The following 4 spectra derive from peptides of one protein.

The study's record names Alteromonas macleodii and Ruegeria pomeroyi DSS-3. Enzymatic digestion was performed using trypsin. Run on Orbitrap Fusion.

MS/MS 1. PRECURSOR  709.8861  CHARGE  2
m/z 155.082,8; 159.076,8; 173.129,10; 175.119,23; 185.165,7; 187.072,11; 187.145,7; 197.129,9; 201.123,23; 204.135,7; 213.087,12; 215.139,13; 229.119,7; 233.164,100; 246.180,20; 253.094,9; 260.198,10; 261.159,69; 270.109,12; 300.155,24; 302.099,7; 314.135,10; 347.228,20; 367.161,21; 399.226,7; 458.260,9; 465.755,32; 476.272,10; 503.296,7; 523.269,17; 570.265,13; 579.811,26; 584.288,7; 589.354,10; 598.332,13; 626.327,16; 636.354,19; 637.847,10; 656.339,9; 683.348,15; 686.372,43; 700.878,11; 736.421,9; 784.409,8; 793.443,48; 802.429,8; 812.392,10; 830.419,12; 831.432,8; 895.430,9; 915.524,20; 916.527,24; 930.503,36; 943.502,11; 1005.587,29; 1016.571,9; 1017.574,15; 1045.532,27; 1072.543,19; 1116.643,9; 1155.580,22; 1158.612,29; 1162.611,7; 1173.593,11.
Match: FLLDHGFLETVK (prob. 0.99)
Explained peaks: int(TV-28) 173.13, int(TV) 201.12, int(LD) 229.12, a(2) 233.16, y(2) 246.18, int(DH) 253.09, b(2) 261.16, y(3) 347.23, y(4)-18 458.26, y(8)^2 465.76, y(4) 476.27, y(9)^2 523.27, y(10)^2 579.81, y(5) 589.35, a(5) 598.33, b(5) 626.33, y(11)^2 636.35, b(6) 683.35, precursor-18^2 700.88, y(6) 736.42, y(7) 793.44, a(7) 802.43, b(7) 830.42, y(8) 930.50, b(8) 943.50, y(9) 1045.53, b(9) 1072.54, b(10)-18 1155.58, y(10) 1158.61, b(10) 1173.59

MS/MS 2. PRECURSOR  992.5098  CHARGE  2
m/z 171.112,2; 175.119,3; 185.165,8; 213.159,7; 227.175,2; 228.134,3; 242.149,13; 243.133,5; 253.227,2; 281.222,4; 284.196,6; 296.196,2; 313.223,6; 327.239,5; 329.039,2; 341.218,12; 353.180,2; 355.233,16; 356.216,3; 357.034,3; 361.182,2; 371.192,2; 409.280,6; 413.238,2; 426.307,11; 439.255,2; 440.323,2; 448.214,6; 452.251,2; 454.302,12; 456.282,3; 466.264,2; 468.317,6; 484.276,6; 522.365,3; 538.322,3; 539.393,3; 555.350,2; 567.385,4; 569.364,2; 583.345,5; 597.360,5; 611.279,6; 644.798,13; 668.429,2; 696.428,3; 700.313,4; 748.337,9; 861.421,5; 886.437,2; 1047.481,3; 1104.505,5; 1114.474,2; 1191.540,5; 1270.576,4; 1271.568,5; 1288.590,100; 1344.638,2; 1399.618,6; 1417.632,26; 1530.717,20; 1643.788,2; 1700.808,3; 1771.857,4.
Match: LVAGLLEPSGGEIHYSGER (prob. 0.99)
Explained peaks: int(VA) 171.11, y(1) 175.12, a(2) 185.17, b(2) 213.16, int(LL) 227.18, int(VAG) 228.13, int(AGL) 242.15, int(LE) 243.13, b(3) 284.20, a(4) 313.22, b(4) 341.22, int(AGLL) 355.23, int(LLE) 356.22, y(3) 361.18, int(GLLE) 413.24, a(5) 426.31, y(4) 448.21, b(5) 454.30, a(6) 539.39, b(6) 567.39, y(5) 611.28, y(12)^2 644.80, a(7) 668.43, b(7) 696.43, y(13)-18^2 700.31, y(6) 748.34, y(7) 861.42, y(17)^2 886.44, y(9) 1047.48, y(10) 1104.51, y(11) 1191.54, y(12)-18 1270.58, y(12)-17 1271.57, y(12) 1288.59, y(13)-18 1399.62, y(13) 1417.63, y(14) 1530.72, y(15) 1643.79, y(16) 1700.81, y(17) 1771.86

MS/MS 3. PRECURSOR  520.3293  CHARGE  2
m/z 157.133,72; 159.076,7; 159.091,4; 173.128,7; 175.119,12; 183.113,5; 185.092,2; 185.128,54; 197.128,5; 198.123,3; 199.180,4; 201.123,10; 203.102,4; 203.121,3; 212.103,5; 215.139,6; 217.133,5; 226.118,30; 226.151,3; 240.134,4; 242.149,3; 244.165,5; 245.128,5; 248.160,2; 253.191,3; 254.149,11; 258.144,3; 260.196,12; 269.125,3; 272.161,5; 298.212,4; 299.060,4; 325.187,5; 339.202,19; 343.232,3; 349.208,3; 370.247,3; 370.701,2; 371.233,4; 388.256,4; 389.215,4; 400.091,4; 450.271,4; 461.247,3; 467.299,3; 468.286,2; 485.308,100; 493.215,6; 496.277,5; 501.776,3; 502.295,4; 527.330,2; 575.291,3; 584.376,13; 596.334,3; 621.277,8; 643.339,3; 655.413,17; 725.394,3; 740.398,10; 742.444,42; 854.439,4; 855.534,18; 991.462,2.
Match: ALLSAVPQLK (prob. 0.99)
Explained peaks: a(2) 157.13, int(SA) 159.08, int(LS-28) 173.13, int(LS-18) 183.11, b(2) 185.13, int(VP) 197.13, int(PQ-28) 198.12, int(LS) 201.12, int(PQ) 226.12, int(SAV-18) 240.13, int(QL) 242.15, int(LSA-18) 254.15, int(SAV) 258.14, y(2) 260.20, int(LSA) 272.16, b(3) 298.21, int(VPQ) 325.19, int(PQL) 339.20, y(3)-18 370.25, y(3) 388.26, y(4)-18 467.30, y(4)-17 468.29, y(4) 485.31, y(5) 584.38, y(6) 655.41, y(7) 742.44, y(8) 855.53

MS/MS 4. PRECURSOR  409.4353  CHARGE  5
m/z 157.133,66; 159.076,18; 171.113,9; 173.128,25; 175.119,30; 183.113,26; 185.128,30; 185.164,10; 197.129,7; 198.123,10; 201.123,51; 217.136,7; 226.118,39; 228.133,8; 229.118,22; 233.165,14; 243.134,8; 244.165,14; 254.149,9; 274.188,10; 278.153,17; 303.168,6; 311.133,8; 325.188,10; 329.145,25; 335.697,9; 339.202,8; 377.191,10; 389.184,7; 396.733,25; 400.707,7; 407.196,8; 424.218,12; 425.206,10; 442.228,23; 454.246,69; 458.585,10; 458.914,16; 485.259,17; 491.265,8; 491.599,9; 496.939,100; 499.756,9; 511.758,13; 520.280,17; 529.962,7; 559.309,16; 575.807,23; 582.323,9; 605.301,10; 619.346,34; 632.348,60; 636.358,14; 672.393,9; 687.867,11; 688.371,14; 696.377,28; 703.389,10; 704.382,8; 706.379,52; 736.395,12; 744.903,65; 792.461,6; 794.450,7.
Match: ALLSAVPQLKDDRPNHIR (prob. 0.99)
Explained peaks: a(2) 157.13, int(SA) 159.08, int(AV) 171.11, y(1) 175.12, b(2) 185.13, int(VP) 197.13, int(PQ-28) 198.12, int(PQ) 226.12, y(7)^3 303.17, int(VPQ) 325.19, int(PQL) 339.20, y(6)^2 396.73, y(7)^2 454.25, y(12)^3 496.94, y(8)^2 511.76, y(13)^3 529.96, y(9)^2 575.81, int(PQLKD) 582.32, y(10)^2 632.35, y(5) 636.36, y(11)-17^2 687.87, y(11)-17^2 13C 688.37, y(11)^2 696.38, y(12)-17^2 736.40, y(12)^2 744.90, y(6) 792.46
Further peaks fit a co-eluting peptide: LSVLEMK (2+), giving b(2) 201.12, y(2) 278.15, y(3) 407.20, y(4) 520.28, y(5) 619.35, y(6) 706.38

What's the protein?
Oligopeptide/dipeptide ABC transporter, ATP-binding protein (SPO3778, Q5LLY7, Ruegeria pomeroyi).

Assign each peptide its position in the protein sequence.
FLLDHGFLETVK (19-30), LVAGLLEPSGGEIHYSGER (75-93), ALLSAVPQLK (269-278), ALLSAVPQLKDDRPNHIR (269-286).

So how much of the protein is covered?
covered=49; length=342 residues; coverage=14%